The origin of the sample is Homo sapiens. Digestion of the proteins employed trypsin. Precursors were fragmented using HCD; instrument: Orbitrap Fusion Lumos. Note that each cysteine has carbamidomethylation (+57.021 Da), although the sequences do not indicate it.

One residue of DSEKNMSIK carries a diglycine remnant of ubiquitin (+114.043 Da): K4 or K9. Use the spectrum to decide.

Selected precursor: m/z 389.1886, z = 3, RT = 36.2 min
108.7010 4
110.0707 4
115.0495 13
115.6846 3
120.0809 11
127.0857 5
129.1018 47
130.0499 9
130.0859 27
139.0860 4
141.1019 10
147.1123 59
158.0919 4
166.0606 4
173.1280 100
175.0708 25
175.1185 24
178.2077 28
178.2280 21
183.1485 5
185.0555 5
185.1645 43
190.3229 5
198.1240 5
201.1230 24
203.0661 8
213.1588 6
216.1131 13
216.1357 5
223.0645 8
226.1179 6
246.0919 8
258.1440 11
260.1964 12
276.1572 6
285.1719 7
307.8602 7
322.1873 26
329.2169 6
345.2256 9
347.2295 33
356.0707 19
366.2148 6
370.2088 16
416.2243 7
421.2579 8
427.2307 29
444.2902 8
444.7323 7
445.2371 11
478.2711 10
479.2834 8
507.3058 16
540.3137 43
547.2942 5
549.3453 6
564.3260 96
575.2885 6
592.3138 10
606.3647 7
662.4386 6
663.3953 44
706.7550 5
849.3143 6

When tested against y1 at 147.1123, y2 at 260.1964 and y3 at 347.2295, the placement at K4 holds and the placement at K9 does not. K4 bears the modification, and the peptide is DSEK(+114.04)NMSIK.

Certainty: confident, 99%
Fragment matches: y1 at 147.1123 | y1-H2O at 129.1018 | y3 at 347.2295 | y1-NH3 at 130.0859 | a2 at 175.0708 | y2 at 260.1964 | y5 at 592.3138 | y4 at 478.2711 | b2 at 203.0661 | y3-H2O at 329.2169 | y5-NH3 at 575.2885 | b2-H2O at 185.0555